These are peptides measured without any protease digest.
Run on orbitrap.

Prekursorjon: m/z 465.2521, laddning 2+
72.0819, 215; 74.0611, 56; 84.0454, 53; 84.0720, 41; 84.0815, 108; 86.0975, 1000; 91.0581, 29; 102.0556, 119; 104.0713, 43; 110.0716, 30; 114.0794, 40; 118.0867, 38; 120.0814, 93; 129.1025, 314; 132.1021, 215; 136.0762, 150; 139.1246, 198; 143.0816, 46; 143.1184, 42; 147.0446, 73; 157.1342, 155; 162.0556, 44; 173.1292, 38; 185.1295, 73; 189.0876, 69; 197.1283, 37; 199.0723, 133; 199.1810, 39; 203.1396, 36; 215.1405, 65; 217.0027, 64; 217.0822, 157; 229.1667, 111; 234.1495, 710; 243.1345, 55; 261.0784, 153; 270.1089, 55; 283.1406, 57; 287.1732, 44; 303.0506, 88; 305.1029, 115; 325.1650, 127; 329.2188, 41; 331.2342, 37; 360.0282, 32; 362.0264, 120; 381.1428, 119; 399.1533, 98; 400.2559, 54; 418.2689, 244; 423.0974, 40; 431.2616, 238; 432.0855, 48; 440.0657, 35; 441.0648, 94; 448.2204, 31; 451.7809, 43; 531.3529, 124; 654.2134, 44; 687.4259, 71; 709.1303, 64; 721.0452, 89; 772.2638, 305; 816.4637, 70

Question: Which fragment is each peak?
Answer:
m/z 84.0454: a1
m/z 84.0815: immonium K-NH3
m/z 86.0975: immonium L/I
m/z 102.0556: immonium E
m/z 132.1021: y1
m/z 185.1295: y2-H2O
m/z 203.1396: y2
m/z 270.1089: b3
m/z 287.1732: internal SKA
m/z 329.2188: internal ISK
m/z 331.2342: y3
m/z 381.1428: b4-H2O
m/z 399.1533: b4
m/z 400.2559: y4-H2O
m/z 418.2689: y4
m/z 531.3529: y5

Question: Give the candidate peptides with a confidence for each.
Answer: [-17.0265]-QASEISKAL (confidence 0.99)